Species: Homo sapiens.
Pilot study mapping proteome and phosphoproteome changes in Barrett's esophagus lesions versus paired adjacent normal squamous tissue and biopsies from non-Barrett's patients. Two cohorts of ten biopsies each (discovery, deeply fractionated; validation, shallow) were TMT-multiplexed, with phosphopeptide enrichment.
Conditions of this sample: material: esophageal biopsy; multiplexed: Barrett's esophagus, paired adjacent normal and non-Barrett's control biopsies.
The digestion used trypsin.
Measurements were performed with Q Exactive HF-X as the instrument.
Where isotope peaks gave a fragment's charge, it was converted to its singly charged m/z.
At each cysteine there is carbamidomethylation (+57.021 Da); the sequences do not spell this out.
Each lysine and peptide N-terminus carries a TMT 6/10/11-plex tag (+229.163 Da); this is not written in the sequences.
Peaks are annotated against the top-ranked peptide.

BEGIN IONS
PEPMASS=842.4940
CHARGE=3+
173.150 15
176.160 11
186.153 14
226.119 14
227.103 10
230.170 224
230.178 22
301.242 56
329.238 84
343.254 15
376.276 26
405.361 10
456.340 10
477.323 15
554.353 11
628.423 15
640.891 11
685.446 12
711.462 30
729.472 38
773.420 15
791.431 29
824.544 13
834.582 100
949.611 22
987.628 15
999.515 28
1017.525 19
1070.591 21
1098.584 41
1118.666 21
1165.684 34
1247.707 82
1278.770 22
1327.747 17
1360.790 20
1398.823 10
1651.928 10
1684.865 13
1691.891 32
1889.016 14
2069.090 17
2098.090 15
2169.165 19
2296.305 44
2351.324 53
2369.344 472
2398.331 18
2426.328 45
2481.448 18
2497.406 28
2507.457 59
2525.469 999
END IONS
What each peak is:
| m/z | ion |
|---|---|
| 230.170 | whole tag |
| 376.276 | y1 |
| 477.323 | y2 |
| 834.582 | y3 |
| 949.611 | y4 |
| 987.628 | b5 |
| 1118.666 | b6 |
| 1165.684 | y6 |
| 1247.707 | b7 |
| 1278.770 | y7 |
| 1360.790 | b8 |
| 1651.928 | y10 |
| 1691.891 | b11 |
| 2525.469 | precursor |
Hits:
  SKAELMEISEDKTK, 90%
PTMs: only the fixed ones
Chemical formula: C99[13C]16H197N21[15N]4O34S
Calculated mass: 2524.4594 Da
Bond coverage: 9 of 13
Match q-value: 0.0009
Neutral mass: 2524.460 Da
Order not shown by the fragments: S1-E4, S9-E10